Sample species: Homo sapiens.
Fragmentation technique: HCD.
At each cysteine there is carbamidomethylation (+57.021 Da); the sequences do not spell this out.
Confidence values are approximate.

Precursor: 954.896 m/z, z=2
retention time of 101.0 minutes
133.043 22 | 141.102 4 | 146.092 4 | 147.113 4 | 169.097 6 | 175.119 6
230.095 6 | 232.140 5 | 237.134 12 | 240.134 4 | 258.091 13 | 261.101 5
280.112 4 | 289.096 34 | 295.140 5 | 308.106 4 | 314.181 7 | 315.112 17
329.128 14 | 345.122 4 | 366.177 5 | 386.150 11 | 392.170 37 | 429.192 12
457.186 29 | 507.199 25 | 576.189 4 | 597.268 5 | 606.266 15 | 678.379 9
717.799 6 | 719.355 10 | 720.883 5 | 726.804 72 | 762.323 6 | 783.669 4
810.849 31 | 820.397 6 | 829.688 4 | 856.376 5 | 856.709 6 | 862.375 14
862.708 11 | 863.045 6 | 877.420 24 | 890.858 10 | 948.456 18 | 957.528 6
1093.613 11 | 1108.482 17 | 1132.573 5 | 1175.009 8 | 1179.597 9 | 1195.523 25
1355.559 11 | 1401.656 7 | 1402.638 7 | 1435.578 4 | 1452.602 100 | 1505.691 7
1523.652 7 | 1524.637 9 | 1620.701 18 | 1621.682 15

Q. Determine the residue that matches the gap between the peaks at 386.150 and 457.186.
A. Difference 71.036, in line with alanine (A) (residue mass 71.037).

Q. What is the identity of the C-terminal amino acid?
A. R, that is, arginine.

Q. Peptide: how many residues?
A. It contains 18 residues.

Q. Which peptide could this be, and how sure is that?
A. AGCPAPCSCAGTLVDCGR [firm, 99%]

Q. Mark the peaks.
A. 175.119: y1 | 232.140: y2 | 392.170: y3 | 507.199: y4 | 606.266: y5 | 719.355: y6 | 820.397: y7 | 877.420: y8 | 948.456: y9 | 1108.482: y10 | 1195.523: y11 | 1355.559: y12 | 1452.602: y13 | 726.804: y13 2+ | 1523.652: y14 | 762.323: y14 2+ | 1620.701: y15 | 810.849: y15 2+ | 890.858: y16 2+ | 289.096: b3 | 386.150: b4 | 457.186: b5 | 1435.578: y13-NH3 | 717.799: y13-H2O 2+ | 261.101: a3 | 429.192: a5 | 141.102: internal-PA-CO | 169.097: internal-PA | 230.095: internal-CP-CO | 258.091: internal-CP | 315.112: internal-GCP | 329.128: internal-CPA | 345.122: internal-PCS | 576.189: internal-PCSCA | 133.043: imm(C(cam))